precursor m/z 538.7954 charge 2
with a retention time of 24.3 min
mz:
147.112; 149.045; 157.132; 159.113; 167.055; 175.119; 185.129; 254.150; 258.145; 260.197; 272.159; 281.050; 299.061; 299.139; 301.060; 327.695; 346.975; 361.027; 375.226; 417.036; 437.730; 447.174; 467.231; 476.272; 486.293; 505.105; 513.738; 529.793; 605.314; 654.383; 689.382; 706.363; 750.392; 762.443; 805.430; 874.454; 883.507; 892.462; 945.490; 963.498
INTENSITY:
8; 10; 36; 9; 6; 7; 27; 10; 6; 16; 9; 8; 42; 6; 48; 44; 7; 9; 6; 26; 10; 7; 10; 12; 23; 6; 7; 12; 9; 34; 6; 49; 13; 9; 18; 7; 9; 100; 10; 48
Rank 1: IASVTETDLK, probability 0.99
Modifications: none
Molecular formula: C46H81N11O18
Monoisotopic mass: 1075.5761 Da
Precursor mass error: +0.1 ppm
Matched intensity: 54%
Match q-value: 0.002
Stretches of unproven order: none
Assigned peaks: 147.11: y1, 260.20: y2, 375.23: y3, 476.27: y4, 605.31: y5, 706.36: y6, 805.43: y7, 892.46: y8, 963.50: y9, 185.13: b2, 272.16: b3, 874.45: y8-H2O, 437.73: y8-H2O^2, 945.49: y9-H2O, 254.15: b3-H2O, 157.13: a2, 529.79: parent-H2O^2, 258.15: int(ASV), 447.17: int(TETD)

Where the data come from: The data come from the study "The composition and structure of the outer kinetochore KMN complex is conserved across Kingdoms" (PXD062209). The sample material stems from Arabidopsis thaliana. Recorded for this sample: material: cell suspension culture; extract: GSrhino affinity purification, on-bead digest. Protein digestion was performed with trypsin. What were the spectra measured on? Q Exactive.